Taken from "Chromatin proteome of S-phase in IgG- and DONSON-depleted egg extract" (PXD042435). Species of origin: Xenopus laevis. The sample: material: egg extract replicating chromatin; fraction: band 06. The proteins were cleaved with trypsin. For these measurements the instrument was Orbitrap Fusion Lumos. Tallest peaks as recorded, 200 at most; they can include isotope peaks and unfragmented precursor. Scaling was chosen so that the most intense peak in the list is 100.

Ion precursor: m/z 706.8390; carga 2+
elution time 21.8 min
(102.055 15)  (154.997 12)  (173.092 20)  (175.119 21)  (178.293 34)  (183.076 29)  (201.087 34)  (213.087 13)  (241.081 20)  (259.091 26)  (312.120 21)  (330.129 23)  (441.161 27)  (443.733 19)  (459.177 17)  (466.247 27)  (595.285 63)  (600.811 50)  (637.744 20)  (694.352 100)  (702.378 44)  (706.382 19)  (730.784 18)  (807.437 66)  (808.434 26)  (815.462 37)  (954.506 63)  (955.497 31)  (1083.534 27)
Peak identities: 102.055 [a1], 173.092 [a2], 175.119 [y1], 183.076 [b2-H2O], 201.087 [b2], 241.081 [internal EE-H2O], 259.091 [internal EE], 312.120 [b3-H2O], 330.129 [b3], 441.161 [b4-H2O], 459.177 [b4], 466.247 [y3], 595.285 [y4], 694.352 [y5], 807.437 [y6], 808.434 [y6 M+1], 954.506 [y7]
Peptide: EAEEFIVEQYR
ID confidence: firm
Alternatives: none close
Elemental formula: C63H93N15O22 | Theoretical neutral mass: 1411.6620 Da | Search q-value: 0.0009 | Observed mass: 1411.663 Da | Residues the ladder does not order: E1-A2, Q9-Y10